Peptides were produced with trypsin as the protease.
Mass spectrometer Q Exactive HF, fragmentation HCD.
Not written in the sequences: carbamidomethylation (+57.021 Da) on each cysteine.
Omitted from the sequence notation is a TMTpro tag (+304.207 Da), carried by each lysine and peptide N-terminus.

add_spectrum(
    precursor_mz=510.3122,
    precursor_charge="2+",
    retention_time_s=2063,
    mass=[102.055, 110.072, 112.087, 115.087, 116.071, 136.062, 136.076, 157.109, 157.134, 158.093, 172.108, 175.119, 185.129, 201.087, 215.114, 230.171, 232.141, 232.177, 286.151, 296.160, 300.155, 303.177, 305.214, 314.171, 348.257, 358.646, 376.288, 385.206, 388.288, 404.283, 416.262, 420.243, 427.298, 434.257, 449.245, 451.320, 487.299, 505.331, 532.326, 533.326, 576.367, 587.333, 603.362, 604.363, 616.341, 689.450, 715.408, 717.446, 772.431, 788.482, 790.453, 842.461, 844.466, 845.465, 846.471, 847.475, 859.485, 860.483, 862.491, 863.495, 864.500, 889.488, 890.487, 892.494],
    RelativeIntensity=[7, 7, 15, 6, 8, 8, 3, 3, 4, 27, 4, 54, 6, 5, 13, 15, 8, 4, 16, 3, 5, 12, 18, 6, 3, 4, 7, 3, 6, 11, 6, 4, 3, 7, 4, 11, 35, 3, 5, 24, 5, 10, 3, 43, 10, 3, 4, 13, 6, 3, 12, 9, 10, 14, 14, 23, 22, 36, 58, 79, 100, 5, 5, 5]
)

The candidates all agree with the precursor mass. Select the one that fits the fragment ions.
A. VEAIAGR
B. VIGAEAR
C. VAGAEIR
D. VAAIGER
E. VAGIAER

The answer is A. Count the b and y ions that match: 11 for A, 3 for B, 3 for C, 3 for D and 3 for E.

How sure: 0.99
Identified fragments:
E immonium 102.055
R-NH3 immonium 112.087
y1-H2O+ 157.109
y1-NH3+ 158.093
y1+ 175.119
y2-NH3+ 215.114
y2+ 232.141
y3-NH3+ 286.151
int EAI-H2O 296.160
y3+ 303.177
tag ion 305.214
int EAI 314.171
a1+ 376.288
int EAIA 385.206
b1+ 404.283
y4+ 416.262
y5+ 487.299
a2+ 505.331
b2+ 533.326
a3+ 576.367
b3+ 604.363
y6+ 616.341
a4+ 689.450
b4+ 717.446
b5+ 788.482